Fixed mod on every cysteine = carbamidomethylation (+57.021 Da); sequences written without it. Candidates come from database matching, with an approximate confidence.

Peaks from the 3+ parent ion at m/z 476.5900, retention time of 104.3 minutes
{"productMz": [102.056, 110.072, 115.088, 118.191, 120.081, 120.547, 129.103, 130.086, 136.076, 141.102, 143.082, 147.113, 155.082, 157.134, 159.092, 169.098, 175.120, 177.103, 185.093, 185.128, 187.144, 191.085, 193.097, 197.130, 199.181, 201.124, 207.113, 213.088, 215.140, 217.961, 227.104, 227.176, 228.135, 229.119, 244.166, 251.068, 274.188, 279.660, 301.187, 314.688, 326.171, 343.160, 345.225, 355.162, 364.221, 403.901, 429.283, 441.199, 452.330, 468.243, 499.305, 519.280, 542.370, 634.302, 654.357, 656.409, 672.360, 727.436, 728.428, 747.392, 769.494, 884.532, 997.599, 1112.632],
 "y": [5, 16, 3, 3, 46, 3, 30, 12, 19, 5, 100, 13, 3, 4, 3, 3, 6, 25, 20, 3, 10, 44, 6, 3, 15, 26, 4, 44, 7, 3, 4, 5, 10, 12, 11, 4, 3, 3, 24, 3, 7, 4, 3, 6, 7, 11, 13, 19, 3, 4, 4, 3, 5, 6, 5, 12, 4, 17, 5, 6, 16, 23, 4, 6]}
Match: SMPDLDLNLKGPK
Reliability: about even
Lower-ranked matches: SMPDIDLNLKGPK (about even)
Mass alone cannot separate the I and L versions.
Annotated peaks, assuming the first: y1 = 147.113, y2 = 244.166, y3 = 301.187, y4 = 429.283, y5 = 542.370, y6 = 656.409, y7 = 769.494, y9 = 997.599, y9++ = 499.305, y10 = 1112.632, y11+++ = 403.901, y1-H2O = 129.103, y1-NH3 = 130.086, a2 = 191.085, int(PDL) = 326.171, int(DLN) = 343.160, int(PDLD) = 441.199

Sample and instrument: The biological material was derived from Homo sapiens. Sample conditions: material: colon mucosa biopsy (sigmoid); clinical group: healthy control; method: nanoLC C18, Q Exactive Plus, positive DDA, label-free. Fragmentation: HCD.